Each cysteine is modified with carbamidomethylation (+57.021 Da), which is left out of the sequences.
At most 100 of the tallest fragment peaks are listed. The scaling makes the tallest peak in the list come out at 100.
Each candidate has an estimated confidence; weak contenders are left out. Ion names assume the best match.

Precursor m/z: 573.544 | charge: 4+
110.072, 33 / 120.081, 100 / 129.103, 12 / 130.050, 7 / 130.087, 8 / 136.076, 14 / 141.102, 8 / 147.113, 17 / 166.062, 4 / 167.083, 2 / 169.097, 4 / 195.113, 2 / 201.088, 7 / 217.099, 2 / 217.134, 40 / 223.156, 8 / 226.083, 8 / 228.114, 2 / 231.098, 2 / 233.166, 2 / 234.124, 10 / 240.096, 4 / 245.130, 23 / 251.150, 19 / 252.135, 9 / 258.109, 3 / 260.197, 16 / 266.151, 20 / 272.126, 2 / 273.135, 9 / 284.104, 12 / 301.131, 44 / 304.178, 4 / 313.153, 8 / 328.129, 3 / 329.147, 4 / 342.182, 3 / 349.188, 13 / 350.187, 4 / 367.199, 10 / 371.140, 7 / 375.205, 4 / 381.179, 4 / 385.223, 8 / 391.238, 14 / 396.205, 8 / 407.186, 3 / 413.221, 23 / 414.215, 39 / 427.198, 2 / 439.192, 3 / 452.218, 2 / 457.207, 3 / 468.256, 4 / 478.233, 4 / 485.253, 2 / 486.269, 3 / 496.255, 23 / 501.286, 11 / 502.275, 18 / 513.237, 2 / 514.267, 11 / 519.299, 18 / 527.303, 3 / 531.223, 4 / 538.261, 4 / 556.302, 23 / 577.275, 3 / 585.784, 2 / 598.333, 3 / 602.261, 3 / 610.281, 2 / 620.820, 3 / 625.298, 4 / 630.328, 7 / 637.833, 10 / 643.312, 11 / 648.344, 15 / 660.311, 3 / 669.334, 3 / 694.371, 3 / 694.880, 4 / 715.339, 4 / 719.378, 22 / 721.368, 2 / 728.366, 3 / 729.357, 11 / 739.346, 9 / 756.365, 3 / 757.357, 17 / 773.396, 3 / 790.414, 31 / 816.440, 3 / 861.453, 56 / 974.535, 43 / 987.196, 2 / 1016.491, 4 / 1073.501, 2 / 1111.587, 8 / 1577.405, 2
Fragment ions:
m/z 147.113: y1
m/z 260.197: y2
m/z 391.238: y3
m/z 519.299: y4
m/z 648.344: y5
m/z 719.378: y6
m/z 790.414: y7
m/z 861.453: y8
m/z 974.535: y9
m/z 1111.587: y10
m/z 556.302: y10++
m/z 637.833: y11++
m/z 694.371: y12++
m/z 245.130: b2
m/z 342.182: b3
m/z 413.221: b4
m/z 514.267: b5
m/z 643.312: b6
m/z 757.357: b7
m/z 1016.491: b18++
m/z 129.103: y1-H2O
m/z 130.087: y1-NH3
m/z 501.286: y4-H2O
m/z 502.275: y4-NH3
m/z 630.328: y5-H2O
m/z 773.396: y7-NH3
m/z 496.255: b5-H2O
m/z 625.298: b6-H2O
m/z 739.346: b7-H2O
m/z 217.134: a2
m/z 385.223: a4
m/z 486.269: a5
m/z 729.357: a7
m/z 141.102: PA-CO internal
m/z 169.097: PA internal
m/z 195.113: PP internal
m/z 201.088: AE internal
m/z 223.156: HL-CO internal
m/z 231.098: TE internal
m/z 240.096: EQ-H2O internal
m/z 251.150: HL internal
m/z 258.109: EQ internal
m/z 266.151: PPA internal
m/z 272.126: AAE internal
m/z 273.135: YH-CO internal
m/z 301.131: YH internal
m/z 329.147: AEQ internal
m/z 367.199: PPAT internal
m/z 375.205: NFL internal
m/z 414.215: LYH internal
m/z 485.253: YHLA internal
m/z 527.303: LYHL internal
m/z 610.281: PPATEN internal
m/z 110.072: immonium H
m/z 120.081: immonium F
m/z 136.076: immonium Y
Putative IDs:
* FPPATENFLYHLAAAEQMLK, probability 0.99
Mods: none; Chemical formula: C107H159N25O29S; Theoretical neutral mass: 2290.1456 Da; Cleavages seen: 18 of 19; Precursor neutral mass: 2290.147 Da; Stretches of unproven order: F1-P2

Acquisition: The sample derives from Homo sapiens. enzyme=trypsin. How were the ions fragmented? By HCD.